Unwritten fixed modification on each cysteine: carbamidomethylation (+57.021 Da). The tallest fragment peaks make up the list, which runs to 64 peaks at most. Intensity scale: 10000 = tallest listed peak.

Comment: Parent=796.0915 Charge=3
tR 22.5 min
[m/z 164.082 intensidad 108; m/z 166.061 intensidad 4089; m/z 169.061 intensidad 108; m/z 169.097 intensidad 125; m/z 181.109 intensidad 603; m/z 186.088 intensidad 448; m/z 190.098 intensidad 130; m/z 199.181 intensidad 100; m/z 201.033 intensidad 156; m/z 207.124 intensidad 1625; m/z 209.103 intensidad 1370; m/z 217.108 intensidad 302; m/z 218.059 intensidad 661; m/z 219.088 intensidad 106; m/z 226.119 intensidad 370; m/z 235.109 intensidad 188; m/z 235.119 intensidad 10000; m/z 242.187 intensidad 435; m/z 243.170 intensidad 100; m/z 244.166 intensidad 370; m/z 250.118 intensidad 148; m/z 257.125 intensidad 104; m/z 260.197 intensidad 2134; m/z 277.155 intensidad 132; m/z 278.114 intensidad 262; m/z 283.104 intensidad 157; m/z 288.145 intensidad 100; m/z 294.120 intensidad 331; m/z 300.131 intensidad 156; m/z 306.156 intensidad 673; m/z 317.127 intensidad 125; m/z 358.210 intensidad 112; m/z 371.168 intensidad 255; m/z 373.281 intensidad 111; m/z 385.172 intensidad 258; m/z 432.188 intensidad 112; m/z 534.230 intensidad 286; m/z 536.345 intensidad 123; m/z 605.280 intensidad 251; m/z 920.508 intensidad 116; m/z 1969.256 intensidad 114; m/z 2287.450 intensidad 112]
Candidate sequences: {"PHAGQNYATISGLRPGTEYIIK": "90%"}
PTMs: none | Mass error: +3.6 ppm
Annotation: 235.119 b2, 260.197 y2, 207.124 a2, 209.103 internal-HA, 306.156 b3, 181.109 internal-HA-CO, 186.088 internal-GQ, 242.187 y2-H2O, 217.108 b2-H2O, 278.114 internal-NY, 385.172 internal-PGTE, 371.168 internal-AGQN, 605.280 b6, 235.109 internal-YA, 300.131 internal-GQN, 250.118 internal-NY-CO, 277.155 internal-YI, 536.345 y4, 920.508 y8, 373.281 y3, 257.125 internal-AGQ, 243.170 y2-NH3, 288.145 b3-H2O

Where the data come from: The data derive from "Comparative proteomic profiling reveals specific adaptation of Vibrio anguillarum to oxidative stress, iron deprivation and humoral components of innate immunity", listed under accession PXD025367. Experimental condition: organism: Vibrio anguillarum. Proteolysis: trypsin. Instrument used: Q Exactive. Fragmentation used: HCD.